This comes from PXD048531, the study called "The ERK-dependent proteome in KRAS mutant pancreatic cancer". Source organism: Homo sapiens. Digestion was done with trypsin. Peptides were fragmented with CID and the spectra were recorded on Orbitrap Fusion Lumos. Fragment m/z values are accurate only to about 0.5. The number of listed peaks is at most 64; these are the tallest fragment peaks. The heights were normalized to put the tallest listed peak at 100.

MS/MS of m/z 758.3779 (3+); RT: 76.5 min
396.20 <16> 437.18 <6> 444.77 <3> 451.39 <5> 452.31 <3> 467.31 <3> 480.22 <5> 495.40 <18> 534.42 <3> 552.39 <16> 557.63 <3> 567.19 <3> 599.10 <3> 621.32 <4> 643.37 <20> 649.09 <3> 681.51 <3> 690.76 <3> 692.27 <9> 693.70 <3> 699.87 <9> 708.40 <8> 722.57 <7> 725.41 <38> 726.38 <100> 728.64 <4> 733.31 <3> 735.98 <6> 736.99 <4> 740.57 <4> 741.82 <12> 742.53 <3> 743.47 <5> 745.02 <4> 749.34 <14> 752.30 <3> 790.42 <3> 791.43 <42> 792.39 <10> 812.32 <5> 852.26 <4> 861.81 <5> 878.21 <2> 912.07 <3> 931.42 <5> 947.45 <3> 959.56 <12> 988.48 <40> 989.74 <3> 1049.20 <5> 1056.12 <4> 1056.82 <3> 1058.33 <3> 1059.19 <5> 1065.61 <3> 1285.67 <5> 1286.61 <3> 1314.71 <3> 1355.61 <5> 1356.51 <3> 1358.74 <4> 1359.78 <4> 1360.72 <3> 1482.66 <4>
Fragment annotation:
y5	552.39
y10	988.48
y14	1314.71
y16	1482.66
b3	621.32
b4	692.27
b5	791.43
b5++	396.20
b7	959.56
b11	1285.67
b11++	643.37
b13++	740.57
b19++	1049.20
y4-H2O	437.18
b5 isotope	792.39
b11 isotope	1286.61
Top candidate: [TMTpro]-MGQAVPAPTGAPPGGQPDYSA
Confidence in the match: fairly high
Modifications: a TMTpro tag on the N-terminus
Elemental formula: C93[13C]7H154N24[15N]2O32S
From protein: Far upstream element-binding protein 1 (FUBP1, Q96AE4)
Organism: Homo sapiens